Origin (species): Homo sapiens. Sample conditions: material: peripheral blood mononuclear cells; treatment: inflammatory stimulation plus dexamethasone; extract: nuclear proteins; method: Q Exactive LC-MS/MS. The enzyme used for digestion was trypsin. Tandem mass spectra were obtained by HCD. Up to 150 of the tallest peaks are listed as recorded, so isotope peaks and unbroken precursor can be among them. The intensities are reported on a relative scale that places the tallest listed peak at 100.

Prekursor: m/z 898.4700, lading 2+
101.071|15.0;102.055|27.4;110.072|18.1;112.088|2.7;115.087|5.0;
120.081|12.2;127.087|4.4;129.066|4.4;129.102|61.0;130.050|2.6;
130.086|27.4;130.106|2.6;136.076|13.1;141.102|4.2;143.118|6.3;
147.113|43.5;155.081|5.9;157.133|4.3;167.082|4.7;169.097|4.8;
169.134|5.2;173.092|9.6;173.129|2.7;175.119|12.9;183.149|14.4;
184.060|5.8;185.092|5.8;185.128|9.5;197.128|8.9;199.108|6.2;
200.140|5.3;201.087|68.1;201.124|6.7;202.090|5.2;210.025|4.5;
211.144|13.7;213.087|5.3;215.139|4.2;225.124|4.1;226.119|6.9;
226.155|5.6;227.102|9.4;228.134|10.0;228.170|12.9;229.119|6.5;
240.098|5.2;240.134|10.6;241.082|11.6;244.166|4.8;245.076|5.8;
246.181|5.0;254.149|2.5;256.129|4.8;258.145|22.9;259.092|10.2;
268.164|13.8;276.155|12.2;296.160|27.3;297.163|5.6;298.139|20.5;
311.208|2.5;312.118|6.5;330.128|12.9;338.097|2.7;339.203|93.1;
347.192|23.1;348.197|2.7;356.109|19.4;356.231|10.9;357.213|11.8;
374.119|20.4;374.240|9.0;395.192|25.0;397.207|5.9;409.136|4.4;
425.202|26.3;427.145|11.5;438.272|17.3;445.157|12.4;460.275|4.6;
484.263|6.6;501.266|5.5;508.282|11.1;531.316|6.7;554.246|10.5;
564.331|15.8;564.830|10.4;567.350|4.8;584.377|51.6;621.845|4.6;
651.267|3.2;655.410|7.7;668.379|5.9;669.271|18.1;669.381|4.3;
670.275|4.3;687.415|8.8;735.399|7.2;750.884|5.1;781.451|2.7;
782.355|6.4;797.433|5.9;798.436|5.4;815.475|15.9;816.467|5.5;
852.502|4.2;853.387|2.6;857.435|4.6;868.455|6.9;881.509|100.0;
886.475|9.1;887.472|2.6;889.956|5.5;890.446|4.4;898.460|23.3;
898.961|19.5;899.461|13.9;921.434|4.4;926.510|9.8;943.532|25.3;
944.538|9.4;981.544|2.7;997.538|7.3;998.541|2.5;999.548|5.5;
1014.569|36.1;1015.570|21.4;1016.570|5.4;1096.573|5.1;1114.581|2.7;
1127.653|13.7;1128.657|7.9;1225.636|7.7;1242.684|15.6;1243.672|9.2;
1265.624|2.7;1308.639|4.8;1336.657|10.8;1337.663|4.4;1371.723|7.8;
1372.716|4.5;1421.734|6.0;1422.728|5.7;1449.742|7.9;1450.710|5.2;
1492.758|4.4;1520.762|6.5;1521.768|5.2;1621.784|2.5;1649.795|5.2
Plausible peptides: {"(pyro)-QLAEEDLAQQRALAEK": "highly likely, 90%"}
Mods: cyclisation to pyroglutamate on the N-terminus
Elemental formula: C76H126N22O28
Fragment annotation: immonium Q = 101.07; immonium E = 102.06; immonium R-NH3 = 112.09; y1-H2O = 129.10; y1-NH3 = 130.09; y1-H2O isotope = 130.11; y1 = 147.11; a2 = 197.13; b2 = 225.12; y2-H2O = 258.15; a3 = 268.16; y2 = 276.16; b3 = 296.16; b3 isotope = 297.16; internal AEE-H2O = 312.12; internal AEE = 330.13; y3 = 347.19; y3 isotope = 348.20; internal EED-H2O = 356.11; internal EED = 374.12; a4 = 397.21; b4 = 425.20; internal AEED = 445.16; y4 = 460.28; internal AQQR = 484.26; y5 = 531.32; b5 = 554.25; y10++ = 564.33; y10++ isotope = 564.83; y11++ = 621.85; b6-H2O = 651.27; b6 = 669.27; b6 isotope = 670.28; y6 = 687.42; y13++ = 750.88; b7 = 782.36; y7 = 815.48; b8 = 853.39; precursor-NH3++ = 889.96; precursor++ = 898.46; precursor++ isotope = 898.96; precursor++ 2nd isotope = 899.46; y8-NH3 = 926.51; y8 = 943.53; y8 isotope = 944.54; y9-NH3 = 997.54; y9-NH3 isotope = 998.54; y9 = 1014.57; y9 isotope = 1015.57; y9 2nd isotope = 1016.57; y10 = 1127.65; y10 isotope = 1128.66; y11 = 1242.68; b11 = 1265.62; b12 = 1336.66; b12 isotope = 1337.66; y12 = 1371.72; y12 isotope = 1372.72; a13 = 1421.73; a13 isotope = 1422.73; b13 = 1449.74; b14 = 1520.76; b14 isotope = 1521.77; b15 = 1649.80